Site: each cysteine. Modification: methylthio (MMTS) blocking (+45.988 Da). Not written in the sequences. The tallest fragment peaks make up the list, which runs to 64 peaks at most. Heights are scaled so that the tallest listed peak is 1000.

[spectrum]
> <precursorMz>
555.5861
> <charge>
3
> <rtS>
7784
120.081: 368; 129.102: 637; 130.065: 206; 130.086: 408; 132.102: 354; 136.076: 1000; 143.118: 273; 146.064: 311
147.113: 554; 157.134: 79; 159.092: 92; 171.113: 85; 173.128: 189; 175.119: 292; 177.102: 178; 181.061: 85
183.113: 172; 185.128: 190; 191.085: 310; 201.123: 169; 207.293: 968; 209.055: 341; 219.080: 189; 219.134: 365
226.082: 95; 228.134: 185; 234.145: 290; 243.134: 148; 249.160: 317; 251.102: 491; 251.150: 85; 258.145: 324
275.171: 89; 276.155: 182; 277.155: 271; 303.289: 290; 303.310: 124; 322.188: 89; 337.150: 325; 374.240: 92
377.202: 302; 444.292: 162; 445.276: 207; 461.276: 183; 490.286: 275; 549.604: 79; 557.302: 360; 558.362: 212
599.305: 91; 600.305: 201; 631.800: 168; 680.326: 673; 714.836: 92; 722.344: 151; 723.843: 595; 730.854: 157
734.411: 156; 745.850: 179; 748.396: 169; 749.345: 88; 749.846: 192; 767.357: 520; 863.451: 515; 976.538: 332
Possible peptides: {"MSSPCHIEMILTEK": "firm, 99%"}
Formula: C69H117N17O22S4 | Error: -4.6 ppm | Cleavages seen: 12 of 13 | Neutral mass: 1663.736 Da
Fragment assignments: 129.10 is y1-H2O+, 130.09 is y1-NH3+, 147.11 is y1+, 191.09 is a2+, 219.08 is b2+, 258.15 is y2-H2O+, 276.16 is y2+, 377.20 is y3+, 490.29 is y4+, 557.30 is y9++, 631.80 is y10++, 680.33 is y11++, 714.84 is y12-H2O++, 723.84 is y12++, 734.41 is y6+, 767.36 is y13++, 863.45 is y7+, 976.54 is y8+

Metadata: The sample was prepared from Mus musculus. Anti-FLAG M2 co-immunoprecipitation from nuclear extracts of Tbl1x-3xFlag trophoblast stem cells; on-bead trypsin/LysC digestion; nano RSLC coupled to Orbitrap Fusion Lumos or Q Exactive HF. The enzyme used for digestion was trypsin. The data were collected using HCD fragmentation.